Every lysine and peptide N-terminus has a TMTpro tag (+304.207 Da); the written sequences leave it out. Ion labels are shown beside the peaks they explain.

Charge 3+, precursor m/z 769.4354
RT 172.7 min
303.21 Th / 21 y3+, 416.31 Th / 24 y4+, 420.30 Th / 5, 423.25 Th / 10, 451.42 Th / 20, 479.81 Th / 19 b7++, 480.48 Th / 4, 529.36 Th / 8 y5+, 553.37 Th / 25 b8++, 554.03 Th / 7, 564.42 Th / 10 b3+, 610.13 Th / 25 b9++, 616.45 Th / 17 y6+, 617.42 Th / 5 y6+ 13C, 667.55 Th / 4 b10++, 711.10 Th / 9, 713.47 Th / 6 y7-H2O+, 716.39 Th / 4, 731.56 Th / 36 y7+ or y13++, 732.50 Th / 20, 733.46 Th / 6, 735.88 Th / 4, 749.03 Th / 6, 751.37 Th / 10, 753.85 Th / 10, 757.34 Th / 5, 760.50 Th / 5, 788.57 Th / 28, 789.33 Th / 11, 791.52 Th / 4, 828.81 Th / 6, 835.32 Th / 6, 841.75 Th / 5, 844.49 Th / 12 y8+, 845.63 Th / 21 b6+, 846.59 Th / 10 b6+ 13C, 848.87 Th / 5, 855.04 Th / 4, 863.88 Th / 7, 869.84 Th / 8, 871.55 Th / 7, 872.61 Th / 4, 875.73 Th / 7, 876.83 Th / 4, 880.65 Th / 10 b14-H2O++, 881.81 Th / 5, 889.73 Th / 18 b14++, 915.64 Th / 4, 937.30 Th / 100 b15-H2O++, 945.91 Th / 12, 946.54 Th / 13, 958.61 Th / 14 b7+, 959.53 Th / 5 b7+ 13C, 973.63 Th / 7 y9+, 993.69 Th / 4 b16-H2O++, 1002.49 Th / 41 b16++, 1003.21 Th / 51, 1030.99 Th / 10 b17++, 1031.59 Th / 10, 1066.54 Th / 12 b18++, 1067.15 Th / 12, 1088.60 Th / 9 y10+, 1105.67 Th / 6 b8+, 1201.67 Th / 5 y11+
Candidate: ASTPAILFLDEIDSILGAR (prob. 99%)
Mods: only the fixed ones
Formula: C98[13C]7H173N23[15N]2O32
Theoretical neutral mass: 2305.2854 Da
Matched intensity: 59%
Protein: ATPase family gene 2 protein homolog B (AFG2B, Q9BVQ7)
Protein's organism: Homo sapiens
Observed mass: 2305.284 Da

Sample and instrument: The sample material stems from Homo sapiens. Sample details: strain: HEK293T; material: cultured cells; extract: AHA-labelled newly synthesized proteins, streptavidin enrichment. Peptides were produced with trypsin as the protease. MS instrument: Orbitrap Fusion Lumos | fragmentation: CID. Fragment tolerance: 0.5 m/z.